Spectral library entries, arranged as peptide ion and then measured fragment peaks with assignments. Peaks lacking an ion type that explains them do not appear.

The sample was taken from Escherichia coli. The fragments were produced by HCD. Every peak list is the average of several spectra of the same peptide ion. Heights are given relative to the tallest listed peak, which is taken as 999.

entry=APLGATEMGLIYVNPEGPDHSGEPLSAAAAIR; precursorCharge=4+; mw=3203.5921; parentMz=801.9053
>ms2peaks
235.145	128 [internal YV-CO]
263.140	90 [internal YV]
288.205	58 [y_2]
339.205	49 [b_4]
377.184	65 [internal YVN]
430.280	92 [y_4]
435.267	91 [y_9++]
496.206	62 [internal PEGPD]
501.318	129 [y_5]
572.358	111 [y_6]
592.302	74 [y_18+++]
640.341	109 [b_7]
659.388	301 [y_7]
746.387	75 [y_15++]
765.890	57 [y_16-H2O++]
774.896	324 [y_16++]
828.396	201 [b_9]
830.412	107 [y_17-H2O++]
839.422	93 [y_17++]
869.527	342 [y_9]
878.939	126 [y_18-H2O++]
887.945	999 [y_18++]
913.486	67 [a_10]
923.471	96 [b_10-H2O]
935.965	56 [y_19-H2O++]
936.457	118 [y_19-NH3++]
941.481	551 [b_10]
944.968	356 [y_19++]
994.504	145 [y_20++]
1036.554	80 [b_11-H2O]
1054.565	553 [b_11]
1076.035	149 [y_21++]
1142.626	271 [y_12]
1217.632	162 [b_12]
1279.684	109 [y_13]
1548.787	75 [y_16]
//
Assignment confidence: almost certain, 99%

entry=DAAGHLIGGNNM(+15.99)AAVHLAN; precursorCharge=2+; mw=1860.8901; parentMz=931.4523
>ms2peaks
110.071	999 [H immonium]
159.077	54 [a_2]
187.072	108 [b_2]
200.103	117 [internal AAG]
228.134	84 [internal IGG]
258.109	50 [b_3]
266.125	88 [internal AGH]
299.172	51 [y_3-H2O]
322.188	71 [internal HLA]
350.219	63 [internal VHL]
424.194	558 [a_5]
437.216	57 [y_4-NH3]
452.189	690 [b_5]
454.241	263 [y_4]
510.747	99 [b_11++]
537.278	277 [a_6]
565.274	514 [b_6]
584.264	172 [b_12++]
650.365	49 [a_7]
678.358	221 [b_7]
906.447	59 [b_10]
1020.485	71 [b_11]
1120.557	55 [y_12-CH4SO]
1245.603	67 [b_14-CH4SO]
1309.606	61 [b_14]
1344.680	58 [b_15-CH4SO]
1408.677	49 [b_15]
//
Assignment confidence: almost certain, 99%

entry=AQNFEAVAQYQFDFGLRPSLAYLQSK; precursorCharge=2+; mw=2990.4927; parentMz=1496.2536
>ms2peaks
101.071	256 [Q immonium]
120.081	525 [F immonium]
129.102	222 [y_1-H2O]
136.075	275 [Y immonium]
147.112	91 [y_1]
183.076	325 [b_2-NH3]
185.127	97 [internal LA]
200.102	999 [b_2]
201.087	111 [internal EA]
234.123	353 [internal NF-CO]
234.144	196 [y_2]
243.108	182 [internal QN]
262.118	508 [internal NF]
277.117	232 [internal FE]
297.118	219 [b_3-NH3]
299.170	88 [internal VAQ]
300.155	92 [internal EAV]
314.145	571 [b_3]
344.192	171 [y_3-H2O]
345.176	228 [y_3-NH3]
348.154	288 [internal FEA]
362.202	102 [y_3]
390.176	115 [internal QNF]
433.219	151 [a_4]
444.186	120 [b_4-NH3]
461.213	207 [b_4]
462.196	361 [internal NFEA]
475.286	156 [y_4]
572.244	102 [b_5-H2O]
573.228	217 [b_5-NH3]
590.255	141 [b_5]
638.349	95 [y_5]
643.281	80 [b_6-H2O]
644.260	148 [b_6-NH3]
661.290	144 [b_6]
743.334	85 [b_7-NH3]
1006.553	94 [y_9]
1332.755	81 [y_12]
1479.829	235 [y_13]
//
Assignment confidence: almost certain, 99%